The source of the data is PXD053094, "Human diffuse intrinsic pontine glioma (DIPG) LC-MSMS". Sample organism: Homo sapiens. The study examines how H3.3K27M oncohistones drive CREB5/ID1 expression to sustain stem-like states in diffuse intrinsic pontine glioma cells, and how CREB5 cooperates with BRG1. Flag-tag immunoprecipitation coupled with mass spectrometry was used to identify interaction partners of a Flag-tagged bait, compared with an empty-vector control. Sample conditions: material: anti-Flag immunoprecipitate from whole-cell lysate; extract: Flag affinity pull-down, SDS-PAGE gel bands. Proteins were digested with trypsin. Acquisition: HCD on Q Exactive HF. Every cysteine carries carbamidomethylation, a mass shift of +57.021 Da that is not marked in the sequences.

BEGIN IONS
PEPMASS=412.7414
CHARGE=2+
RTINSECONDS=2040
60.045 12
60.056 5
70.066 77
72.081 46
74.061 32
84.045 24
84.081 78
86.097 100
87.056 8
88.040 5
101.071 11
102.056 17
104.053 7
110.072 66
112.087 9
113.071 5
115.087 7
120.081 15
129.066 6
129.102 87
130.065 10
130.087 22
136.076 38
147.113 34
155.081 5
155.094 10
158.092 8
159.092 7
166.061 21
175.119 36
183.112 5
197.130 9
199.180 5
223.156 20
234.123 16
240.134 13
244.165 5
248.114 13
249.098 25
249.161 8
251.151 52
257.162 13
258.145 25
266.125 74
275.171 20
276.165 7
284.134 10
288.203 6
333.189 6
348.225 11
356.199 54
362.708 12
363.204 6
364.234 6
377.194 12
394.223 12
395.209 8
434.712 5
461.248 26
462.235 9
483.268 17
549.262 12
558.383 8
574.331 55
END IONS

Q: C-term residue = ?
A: It is arginine (R).

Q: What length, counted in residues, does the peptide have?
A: Residue count: 7.

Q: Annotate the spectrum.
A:
- y1 +R, 175.119
- y2 +T, 276.165
- y3 +G, 333.189
- y4 +Q, 461.248
- y5 +I, 574.331
- y6^2 +H, 356.199
- b2 +LH, 251.151
- b3 +I, 364.234
- y1-NH3, 158.092
- a2, 223.156
- immonium T, 74.061
- immonium Q-NH3, 84.045
- immonium L/I, 86.097
- immonium Q, 101.071
- immonium H, 110.072
- immonium R-NH3, 112.087

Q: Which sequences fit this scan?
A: LHIQGTR, firm